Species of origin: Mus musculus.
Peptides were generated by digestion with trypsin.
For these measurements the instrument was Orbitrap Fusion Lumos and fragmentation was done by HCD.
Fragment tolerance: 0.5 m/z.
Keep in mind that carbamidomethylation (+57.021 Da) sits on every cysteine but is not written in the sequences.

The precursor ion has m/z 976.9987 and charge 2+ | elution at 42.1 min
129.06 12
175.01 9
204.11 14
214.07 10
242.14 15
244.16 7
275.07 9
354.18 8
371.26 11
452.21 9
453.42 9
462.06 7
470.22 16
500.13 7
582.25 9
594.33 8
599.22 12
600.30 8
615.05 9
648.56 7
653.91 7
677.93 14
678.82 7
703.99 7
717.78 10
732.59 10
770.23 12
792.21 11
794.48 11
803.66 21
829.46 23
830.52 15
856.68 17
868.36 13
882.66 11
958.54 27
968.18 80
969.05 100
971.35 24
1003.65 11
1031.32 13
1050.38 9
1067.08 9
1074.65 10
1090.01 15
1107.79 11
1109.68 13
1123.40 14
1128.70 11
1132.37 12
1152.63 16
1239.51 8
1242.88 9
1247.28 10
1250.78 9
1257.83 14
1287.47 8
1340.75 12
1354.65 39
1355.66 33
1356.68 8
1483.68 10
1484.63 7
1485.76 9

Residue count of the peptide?
The peptide is 17 residues long.

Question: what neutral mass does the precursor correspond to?
Evaluating 2 × (m/z − 1.00728) gives 1951.983 Da.

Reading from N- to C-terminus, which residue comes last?
That is lysine (K).

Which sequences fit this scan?
QLEVEPEGLEPEAEKQK
Estimated confidence: high
Close rivals: none close

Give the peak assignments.
129.06 (y1-H2O); 214.07 (a2); 242.14 (b2); 275.07 (y2); 354.18 (b3-NH3); 371.26 (b3); 452.21 (b4-H2O); 470.22 (b4); 582.25 (b5-NH3); 599.22 (b5); 677.93 (y12(2+)); 829.46 (y7); 830.52 (y7 iso1); 856.68 (y15(2+)); 958.54 (y8); 968.18 (precursor-H2O(2+)); 1128.70 (y10); 1239.51 (y11-H2O); 1354.65 (y12); 1355.66 (y12 iso1); 1483.68 (y13); 1484.63 (y13 iso1)

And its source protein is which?
Lon protease homolog, mitochondrial (Lonp1, Q8CGK3), residues 207 to 223.